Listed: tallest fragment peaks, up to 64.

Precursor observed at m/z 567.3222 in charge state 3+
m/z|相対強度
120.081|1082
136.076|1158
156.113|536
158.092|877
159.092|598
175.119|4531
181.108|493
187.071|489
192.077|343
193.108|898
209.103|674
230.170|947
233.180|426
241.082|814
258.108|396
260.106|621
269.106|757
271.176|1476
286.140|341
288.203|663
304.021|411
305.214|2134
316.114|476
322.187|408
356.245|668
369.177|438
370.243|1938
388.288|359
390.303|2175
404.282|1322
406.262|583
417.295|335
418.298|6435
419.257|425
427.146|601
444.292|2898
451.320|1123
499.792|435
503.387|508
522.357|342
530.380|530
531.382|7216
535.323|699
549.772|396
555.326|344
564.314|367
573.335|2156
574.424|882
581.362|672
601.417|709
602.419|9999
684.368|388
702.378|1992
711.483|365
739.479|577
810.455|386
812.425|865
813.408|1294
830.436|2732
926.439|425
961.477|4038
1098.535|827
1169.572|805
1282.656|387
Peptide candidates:
- [TMTpro]-LLAHMQEEGVIR: 0.99
Calculated mass: 1698.9412 Da; Share of listed intensity explained: 79%; Bonds covered: 10 of 11; From protein: Phosphoenolpyruvate carboxykinase, cytosolic [GTP] (Pck1, P07379); Residues: 56-67; Taxon: Rattus norvegicus; Order not shown by the fragments: G9-V10
Annotated peaks: y1-NH3+ (158.09); y1+ (175.12); int. AH-CO (181.11); int. EG (187.07); int. AH (209.10); int. QE (258.11); int. MQ (260.11); int. HM (269.11); y2-NH3+ (271.18); int. EGV (286.14); y2+ (288.20); whole tag (305.21); int. EEG (316.11); int. LAH (322.19); b4++ (370.24); a1+ (390.30); b1+ (418.30); y4+ (444.29); b6++ (499.79); a2+ (503.39); b2+ (531.38); y9++ (549.77); y5-H2O+ (555.33); b7++ (564.31); y5+ (573.34); a3+ (574.42); b3+ (602.42); y6-H2O+ (684.37); y6+ (702.38); a4+ (711.48); b4+ (739.48); y7-H2O+ (812.43); y7-NH3+ (813.41); y7+ (830.44); y8+ (961.48); y9+ (1098.54); y10+ (1169.57); y11+ (1282.66)

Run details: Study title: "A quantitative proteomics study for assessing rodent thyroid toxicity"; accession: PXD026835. Taxon: Rattus norvegicus. The sample: strain: Wistar (RjHan:WI), male; material: liver; fraction: 2. Digest: trypsin. Which instrument and fragmentation? Q Exactive HF and HCD.